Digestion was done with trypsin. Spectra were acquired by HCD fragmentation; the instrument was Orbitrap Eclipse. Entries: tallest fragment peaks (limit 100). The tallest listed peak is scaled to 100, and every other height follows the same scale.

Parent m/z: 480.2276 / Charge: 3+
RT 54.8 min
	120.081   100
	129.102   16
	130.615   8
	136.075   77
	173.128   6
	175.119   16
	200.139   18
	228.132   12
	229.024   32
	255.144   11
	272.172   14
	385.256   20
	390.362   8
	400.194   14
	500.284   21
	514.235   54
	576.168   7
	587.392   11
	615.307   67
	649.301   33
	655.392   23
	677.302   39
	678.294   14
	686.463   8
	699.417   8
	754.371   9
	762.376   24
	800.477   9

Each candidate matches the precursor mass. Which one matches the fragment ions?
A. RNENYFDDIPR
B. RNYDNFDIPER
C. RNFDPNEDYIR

Option A.

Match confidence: very strong
Peak identities: [(120.081, "imm F"), (136.075, "imm Y"), (175.119, "y1"), (255.144, "y2-NH3"), (272.172, "y2"), (385.256, "y3"), (400.194, "b3"), (500.284, "y4"), (514.235, "b4"), (615.307, "y5"), (649.301, "a5"), (677.302, "b5"), (762.376, "y6")]